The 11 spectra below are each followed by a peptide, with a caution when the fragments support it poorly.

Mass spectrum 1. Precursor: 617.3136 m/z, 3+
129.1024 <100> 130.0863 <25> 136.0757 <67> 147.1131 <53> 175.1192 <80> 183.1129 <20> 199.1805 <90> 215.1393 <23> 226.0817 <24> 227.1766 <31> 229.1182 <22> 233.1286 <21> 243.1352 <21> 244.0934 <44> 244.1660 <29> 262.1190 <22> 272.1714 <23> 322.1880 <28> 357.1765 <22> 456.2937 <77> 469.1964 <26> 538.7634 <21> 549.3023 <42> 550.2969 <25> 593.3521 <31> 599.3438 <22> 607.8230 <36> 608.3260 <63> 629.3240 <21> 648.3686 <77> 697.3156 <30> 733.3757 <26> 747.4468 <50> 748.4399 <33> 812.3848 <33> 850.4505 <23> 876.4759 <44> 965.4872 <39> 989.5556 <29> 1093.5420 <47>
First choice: LLDQC(pam)IQDQEHPAIR
Est. probability: 70%
Not ruled out: none found
Ion assignments: y1 at 175.1192; y4 at 456.2937; y5 at 593.3521; y7 at 850.4505; y8 at 965.4872; y9 at 1093.5420; y13(2+) at 812.3848; b2 at 227.1766; y9-17(2+) at 538.7634; a2 at 199.1805; internal LDQ at 357.1765

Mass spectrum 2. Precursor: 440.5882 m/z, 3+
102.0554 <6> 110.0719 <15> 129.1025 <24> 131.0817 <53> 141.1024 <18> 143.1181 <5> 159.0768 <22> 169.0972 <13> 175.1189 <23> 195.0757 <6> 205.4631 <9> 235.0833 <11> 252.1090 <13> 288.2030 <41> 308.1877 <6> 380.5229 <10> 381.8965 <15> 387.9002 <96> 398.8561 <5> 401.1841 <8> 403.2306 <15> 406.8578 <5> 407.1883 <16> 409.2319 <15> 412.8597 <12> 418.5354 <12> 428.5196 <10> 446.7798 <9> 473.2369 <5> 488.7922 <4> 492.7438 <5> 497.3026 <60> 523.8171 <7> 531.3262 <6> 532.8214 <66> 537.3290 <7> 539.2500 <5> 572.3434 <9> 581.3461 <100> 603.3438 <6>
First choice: SAPATGGVK(me)KPHR
Est. probability: 80%
Not ruled out: SAPATGGVKK(me)PHR - 5%
Too few site-determining ions to place the modification firmly.
Ion assignments (first sequence): y1 at 175.1189; y3 at 409.2319; y4 at 537.3290; y8(2+) at 446.7798; y9(2+) at 497.3026; y10(2+) at 532.8214; y11(2+) at 581.3461; y11(3+) at 387.9002; b2 at 159.0768; y9-17(2+) at 488.7922; y10-18(2+) at 523.8171; y11-18(2+) at 572.3434; a2 at 131.0817; internal AP-28 at 141.1024; internal AP at 169.0972; immonium H at 110.0719

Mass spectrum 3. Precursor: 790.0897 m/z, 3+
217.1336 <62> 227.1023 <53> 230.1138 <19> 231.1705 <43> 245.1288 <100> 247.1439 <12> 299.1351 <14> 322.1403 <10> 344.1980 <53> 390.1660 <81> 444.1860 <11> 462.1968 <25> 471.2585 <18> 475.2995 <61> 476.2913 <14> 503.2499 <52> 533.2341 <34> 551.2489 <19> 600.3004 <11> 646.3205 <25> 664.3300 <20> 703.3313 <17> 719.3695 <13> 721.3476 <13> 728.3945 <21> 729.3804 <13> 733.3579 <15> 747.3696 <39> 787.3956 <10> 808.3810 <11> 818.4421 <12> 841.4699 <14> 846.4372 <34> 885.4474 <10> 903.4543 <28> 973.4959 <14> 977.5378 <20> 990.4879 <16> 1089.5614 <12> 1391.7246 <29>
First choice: SAASYALGSISVGNLPEYLPFVL
Est. probability: 90%
Not ruled out: none found
Ion assignments: y2 at 231.1705; y4 at 475.2995; y8 at 977.5378; b3 at 230.1138; b6 at 551.2489; b7 at 664.3300; b8 at 721.3476; b9 at 808.3810; b15 at 1391.7246; b4-18 at 299.1351; b5-18 at 462.1968; b6-18 at 533.2341; b7-18 at 646.3205; b8-18 at 703.3313; b10-18 at 903.4543; b11-18 at 990.4879; b12-18 at 1089.5614; internal ASY at 322.1403; internal PFV at 344.1980; internal PEY at 390.1660; internal LPEY at 503.2499; internal PEYLP at 600.3004; internal PEYLPF at 747.3696

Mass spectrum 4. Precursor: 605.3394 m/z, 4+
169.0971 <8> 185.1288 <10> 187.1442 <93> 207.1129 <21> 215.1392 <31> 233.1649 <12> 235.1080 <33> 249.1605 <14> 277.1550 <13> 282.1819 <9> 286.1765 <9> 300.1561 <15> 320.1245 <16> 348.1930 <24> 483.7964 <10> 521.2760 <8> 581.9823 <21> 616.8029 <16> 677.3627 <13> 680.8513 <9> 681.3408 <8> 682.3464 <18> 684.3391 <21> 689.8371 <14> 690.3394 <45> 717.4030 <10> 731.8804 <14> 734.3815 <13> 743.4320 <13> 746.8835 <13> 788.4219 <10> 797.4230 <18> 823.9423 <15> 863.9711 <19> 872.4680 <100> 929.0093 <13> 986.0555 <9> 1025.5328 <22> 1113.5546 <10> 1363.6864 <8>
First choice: TLAYLLPAIVHINH(cam)QPYLER
Est. probability: 50%
Not ruled out: TLAYLLPAIVHINHQPYLE(cam)R - 15%; TLAYLLPAIVH(cam)INHQPYLER - 5%
Too few site-determining ions to place the modification firmly.
Ion assignments (first sequence): y5 at 677.3627; y10 at 1363.6864; y10(2+) at 682.3464; y11(2+) at 731.8804; y12(2+) at 788.4219; y13(2+) at 823.9423; y14(2+) at 872.4680; y14(3+) at 581.9823; y15(2+) at 929.0093; b2 at 215.1392; b3 at 286.1765; a2 at 187.1442; internal PA at 169.0971; internal LA at 185.1288; internal AY-28 at 207.1129; internal AY at 235.1080; internal YL-28 at 249.1605; internal YL at 277.1550; internal LPA at 282.1819; internal LAY at 348.1930

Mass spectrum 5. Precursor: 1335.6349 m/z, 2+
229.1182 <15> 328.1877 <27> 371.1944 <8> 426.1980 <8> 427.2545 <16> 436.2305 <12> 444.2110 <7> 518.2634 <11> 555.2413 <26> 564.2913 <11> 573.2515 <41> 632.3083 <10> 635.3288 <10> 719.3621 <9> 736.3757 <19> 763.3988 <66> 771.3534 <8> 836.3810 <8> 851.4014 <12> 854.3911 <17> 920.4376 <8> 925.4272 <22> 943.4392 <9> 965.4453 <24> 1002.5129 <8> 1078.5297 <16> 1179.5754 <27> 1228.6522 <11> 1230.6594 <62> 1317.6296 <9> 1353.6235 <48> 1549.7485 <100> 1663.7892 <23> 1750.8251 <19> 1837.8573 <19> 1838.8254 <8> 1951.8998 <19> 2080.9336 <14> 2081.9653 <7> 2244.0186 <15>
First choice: DLVVYENSSNPVC(pam)TLNDTAQFNR
Est. probability: 90%
Not ruled out: none found
Ion assignments: y3 at 436.2305; y4 at 564.2913; y5 at 635.3288; y6 at 736.3757; y7 at 851.4014; y8 at 965.4453; y9 at 1078.5297; y10 at 1179.5754; y11 at 1353.6235; y13 at 1549.7485; y14 at 1663.7892; y15 at 1750.8251; y16 at 1837.8573; y17 at 1951.8998; y18 at 2080.9336; y19 at 2244.0186; b2 at 229.1182; b3 at 328.1877; b4 at 427.2545; b6 at 719.3621; b8 at 920.4376; b12 at 1317.6296; internal TLND at 444.2110

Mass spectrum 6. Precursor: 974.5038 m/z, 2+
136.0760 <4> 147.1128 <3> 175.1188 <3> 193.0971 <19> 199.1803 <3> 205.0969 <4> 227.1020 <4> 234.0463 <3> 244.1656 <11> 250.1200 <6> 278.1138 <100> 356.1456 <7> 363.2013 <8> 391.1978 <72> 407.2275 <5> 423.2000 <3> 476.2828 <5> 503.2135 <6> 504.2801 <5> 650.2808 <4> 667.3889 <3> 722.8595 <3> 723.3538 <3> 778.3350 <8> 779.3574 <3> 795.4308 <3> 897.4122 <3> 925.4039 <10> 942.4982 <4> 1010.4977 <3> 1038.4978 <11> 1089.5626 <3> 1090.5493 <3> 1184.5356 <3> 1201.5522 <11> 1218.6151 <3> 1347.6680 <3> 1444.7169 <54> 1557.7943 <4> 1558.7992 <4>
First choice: (cam)-YGLIPEEFFQFLYPK
Est. probability: 75%
Not ruled out: none found
Ion assignments: y1 at 147.1128; y2 at 244.1656; y3 at 407.2275; y5 at 667.3889; y6 at 795.4308; y7 at 942.4982; y8 at 1089.5626; y9 at 1218.6151; y10 at 1347.6680; y11 at 1444.7169; y11(2+) at 722.8595; y12 at 1557.7943; b2 at 278.1138; b3 at 391.1978; b4 at 504.2801; a1 at 193.0971; a2 at 250.1200; a3 at 363.2013; a4 at 476.2828; internal PE at 227.1020; internal PEE at 356.1456; internal FFQ at 423.2000; internal PEEF at 503.2135; internal PEEFF at 650.2808; internal PEEFFQ at 778.3350; immonium Y at 136.0760; y12 M+1 at 1558.7992

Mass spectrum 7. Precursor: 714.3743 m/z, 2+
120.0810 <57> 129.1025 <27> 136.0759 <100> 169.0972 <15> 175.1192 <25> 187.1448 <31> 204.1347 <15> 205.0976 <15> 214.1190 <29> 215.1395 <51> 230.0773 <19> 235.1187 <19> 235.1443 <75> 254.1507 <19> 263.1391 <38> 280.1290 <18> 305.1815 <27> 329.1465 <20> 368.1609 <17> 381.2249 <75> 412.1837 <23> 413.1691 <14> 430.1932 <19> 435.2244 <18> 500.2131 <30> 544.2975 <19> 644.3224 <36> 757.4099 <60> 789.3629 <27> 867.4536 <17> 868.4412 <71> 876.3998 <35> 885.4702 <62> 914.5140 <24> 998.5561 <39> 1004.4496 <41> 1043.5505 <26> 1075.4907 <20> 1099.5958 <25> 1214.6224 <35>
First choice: VNDTIQID(-h2o)LETGK
Est. probability: 60%
Not ruled out: VNDTIQIDLE(-h2o)TGK - 25%
Too few site-determining ions to place the modification firmly.
Ion assignments (first sequence): y2 at 204.1347; y3 at 305.1815; y6 at 644.3224; y7 at 757.4099; y8 at 885.4702; y9 at 998.5561; y10 at 1099.5958; y11 at 1214.6224; b2 at 214.1190; b3 at 329.1465; b4 at 430.1932; y1-18 at 129.1025; y8-18 at 867.4536; y8-17 at 868.4412; b4-18 at 412.1837; b4-17 at 413.1691

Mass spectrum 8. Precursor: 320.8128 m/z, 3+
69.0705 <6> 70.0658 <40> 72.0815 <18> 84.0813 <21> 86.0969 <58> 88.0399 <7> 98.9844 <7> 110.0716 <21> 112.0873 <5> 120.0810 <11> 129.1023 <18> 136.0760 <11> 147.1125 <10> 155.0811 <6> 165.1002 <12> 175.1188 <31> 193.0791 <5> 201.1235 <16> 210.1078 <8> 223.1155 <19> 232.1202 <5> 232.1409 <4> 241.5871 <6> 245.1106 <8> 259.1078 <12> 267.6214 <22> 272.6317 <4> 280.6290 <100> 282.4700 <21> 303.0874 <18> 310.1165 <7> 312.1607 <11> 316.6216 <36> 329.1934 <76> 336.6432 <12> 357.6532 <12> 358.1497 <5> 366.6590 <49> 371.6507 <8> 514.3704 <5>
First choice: DIIHDPGR with a calcium ion in place of two protons (+37.947 Da) (unlocalised)
Est. probability: 90%
Not ruled out: none found
Ion assignments: y1 at 175.1188; y2 at 232.1409; y3 at 329.1934; y3(2+) at 165.1002; y4(2+) at 241.5871; y5(2+) at 310.1165; y6(2+) at 366.6590; y7(3+) at 282.4700; b5(2+) at 316.6216; y6-18(2+) at 357.6532; y6-17(2+) at 358.1497; a1 at 88.0399; a2 at 201.1235; internal PG at 155.0811; immonium P at 70.0658; immonium L/I at 86.0969; immonium H at 110.0716; immonium R-17 at 112.0873

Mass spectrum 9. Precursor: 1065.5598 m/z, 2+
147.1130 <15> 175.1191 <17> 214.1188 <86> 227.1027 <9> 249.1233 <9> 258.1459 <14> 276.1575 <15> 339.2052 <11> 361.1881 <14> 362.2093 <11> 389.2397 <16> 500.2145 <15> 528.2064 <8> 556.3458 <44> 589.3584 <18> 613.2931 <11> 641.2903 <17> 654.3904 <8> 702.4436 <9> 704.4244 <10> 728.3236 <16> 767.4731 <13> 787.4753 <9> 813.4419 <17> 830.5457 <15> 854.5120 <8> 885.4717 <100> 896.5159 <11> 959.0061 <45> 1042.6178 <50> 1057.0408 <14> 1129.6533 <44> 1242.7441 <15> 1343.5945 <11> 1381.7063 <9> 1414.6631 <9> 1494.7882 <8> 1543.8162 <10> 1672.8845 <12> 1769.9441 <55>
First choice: VNFPEN(-nh3)GFLSPDKLSLLEK
Est. probability: 70%
Not ruled out: none found
Ion assignments: y1 at 147.1130; y2 at 276.1575; y3 at 389.2397; y5 at 589.3584; y6 at 702.4436; y7 at 830.5457; y9 at 1042.6178; y10 at 1129.6533; y11 at 1242.7441; y15 at 1672.8845; y16 at 1769.9441; y16(2+) at 885.4717; y17(2+) at 959.0061; b2 at 214.1188; b3 at 361.1881; y2-18 at 258.1459; precursor-17(2+) at 1057.0408; internal PE at 227.1027; internal PEN(-nh3)GFL at 641.2903

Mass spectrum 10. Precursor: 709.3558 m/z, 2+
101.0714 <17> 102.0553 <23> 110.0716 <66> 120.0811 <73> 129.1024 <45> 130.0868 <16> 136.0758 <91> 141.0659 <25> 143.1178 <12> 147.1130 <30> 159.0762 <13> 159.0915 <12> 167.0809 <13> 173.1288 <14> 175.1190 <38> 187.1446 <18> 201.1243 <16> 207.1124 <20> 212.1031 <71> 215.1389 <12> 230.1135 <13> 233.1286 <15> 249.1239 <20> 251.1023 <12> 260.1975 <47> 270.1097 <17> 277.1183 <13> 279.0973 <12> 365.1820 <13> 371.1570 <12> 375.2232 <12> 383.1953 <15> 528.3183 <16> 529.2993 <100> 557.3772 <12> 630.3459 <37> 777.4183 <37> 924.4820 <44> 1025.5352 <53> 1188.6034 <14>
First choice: GTAYTFFTPGN(deam)LK
Est. probability: 99%
Not ruled out: none found
Ion assignments: y1 at 147.1130; y2 at 260.1975; y3 at 375.2232; y5 at 529.2993; y6 at 630.3459; y7 at 777.4183; y8 at 924.4820; y9 at 1025.5352; y10 at 1188.6034; b2 at 159.0762; b3 at 230.1135; y1-18 at 129.1024; y1-17 at 130.0868; b2-18 at 141.0659; b3-18 at 212.1031; internal TF at 249.1239; internal PGN(deam) at 270.1097; internal TPGN(deam) at 371.1570; internal PGN(deam)L at 383.1953; immonium F at 120.0811; immonium Y at 136.0758

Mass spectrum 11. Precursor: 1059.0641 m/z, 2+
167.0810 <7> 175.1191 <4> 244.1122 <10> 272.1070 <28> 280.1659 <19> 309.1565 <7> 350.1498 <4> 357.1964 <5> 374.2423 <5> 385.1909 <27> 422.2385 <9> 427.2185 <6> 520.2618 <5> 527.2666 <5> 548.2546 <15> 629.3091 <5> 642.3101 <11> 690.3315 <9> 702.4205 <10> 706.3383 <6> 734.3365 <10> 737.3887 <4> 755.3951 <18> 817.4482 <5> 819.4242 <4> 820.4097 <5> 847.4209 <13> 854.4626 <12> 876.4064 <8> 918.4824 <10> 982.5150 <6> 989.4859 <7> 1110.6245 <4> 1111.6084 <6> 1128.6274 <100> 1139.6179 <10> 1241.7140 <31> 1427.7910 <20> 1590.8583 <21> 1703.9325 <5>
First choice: AAPC(pam)IYWLPLTDSQIVQK
Est. probability: 70%
Not ruled out: none found
Ion assignments: y3 at 374.2423; y6 at 702.4205; y7 at 817.4482; y8 at 918.4824; y10 at 1128.6274; y11 at 1241.7140; y12 at 1427.7910; y13 at 1590.8583; y14 at 1703.9325; b5 at 527.2666; b6 at 690.3315; b7 at 876.4064; b8 at 989.4859; y10-18 at 1110.6245; y10-17 at 1111.6084; internal PC(pam)-28 at 244.1122; internal PC(pam) at 272.1070; internal YW at 350.1498; internal PC(pam)I at 385.1909; internal PLTD at 427.2185; internal PC(pam)IY at 548.2546; internal PLTDSQ at 642.3101; internal PC(pam)IYW at 734.3365; internal PC(pam)IYWL at 847.4209

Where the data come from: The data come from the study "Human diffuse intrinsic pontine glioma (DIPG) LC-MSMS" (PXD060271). organism=Homo sapiens. The study examines how H3.3K27M oncohistones drive CREB5/ID1 expression to sustain stem-like states in diffuse intrinsic pontine glioma (DIPG) cells, and how CREB5 works with the chromatin remodeler BRG1. This dataset is an anti-Flag immunoprecipitation mass spectrometry experiment in DIPG cells, comparing a Flag-tagged bait with an empty vector control. Sample details: material: cells; extract: anti-Flag immunoprecipitation. Peptides were generated by digestion with trypsin. Mass spectrometer Q Exactive HF, fragmentation HCD.